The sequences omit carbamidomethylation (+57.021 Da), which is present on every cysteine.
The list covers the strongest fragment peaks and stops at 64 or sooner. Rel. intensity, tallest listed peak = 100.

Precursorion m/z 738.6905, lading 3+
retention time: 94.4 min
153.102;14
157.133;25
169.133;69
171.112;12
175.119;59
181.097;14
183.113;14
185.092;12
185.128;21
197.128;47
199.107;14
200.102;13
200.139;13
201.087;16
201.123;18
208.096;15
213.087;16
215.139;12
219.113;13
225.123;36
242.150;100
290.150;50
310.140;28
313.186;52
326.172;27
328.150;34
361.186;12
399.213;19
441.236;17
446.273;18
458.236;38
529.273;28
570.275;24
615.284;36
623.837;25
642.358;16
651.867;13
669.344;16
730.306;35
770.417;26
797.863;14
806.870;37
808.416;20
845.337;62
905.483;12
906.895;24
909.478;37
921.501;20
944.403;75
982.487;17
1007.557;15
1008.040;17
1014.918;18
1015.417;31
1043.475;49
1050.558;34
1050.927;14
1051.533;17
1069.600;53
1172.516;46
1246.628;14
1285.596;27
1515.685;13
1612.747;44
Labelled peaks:
175.119	y1
225.123	b2-NH3
242.150	b2
290.150	internal AAF
313.186	b3
361.186	internal AAFA
399.213	y3
441.236	internal PTEL
570.275	internal PTELE
615.284	y5
730.306	y6
797.863	y14-H2O²⁺
806.870	y14²⁺
845.337	y7
944.403	y8
1043.475	y9
1172.516	y10
1285.596	y11
1515.685	y13
1612.747	y14
Top hit: LQAAFAPTELEVVDDSESHR
Certainty: 0.99
PTMs: none | Chemical formula: C95H148N26O35 | Explained intensity: 45% | Bond coverage: 13 of 19 | Protein match: BolA protein, truncation (SPO2849, Q5LPJ9) | Protein positions: 11-30 | Species: Ruegeria pomeroyi | Neutral mass: 2213.050 Da | Order not shown by the fragments: L1-Q2, A4-A6, T8-E9, S16-E17, S18-H19
Probably mixed in: ETPVELDFTQVAK, 2+, precursor 738.88. Ions: b3 328.150, b6 669.344, y7 808.416, y8 921.501

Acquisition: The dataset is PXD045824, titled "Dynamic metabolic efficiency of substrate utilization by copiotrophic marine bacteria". Organisms in this study: Alteromonas macleodii and Ruegeria pomeroyi DSS-3. Protein extracts, tryptic digest; trap and C18 Reprosil-Gold nanoLC column, 190 min formic acid/acetonitrile gradient; Orbitrap Fusion, orbitrap MS1 at 240000 resolution, data-dependent ion-trap MS/MS, label-free. Conditions of this sample: strain: DSS-3; material: cells; medium: glucose + acetate. The sample was digested using trypsin. MS used: Orbitrap Fusion.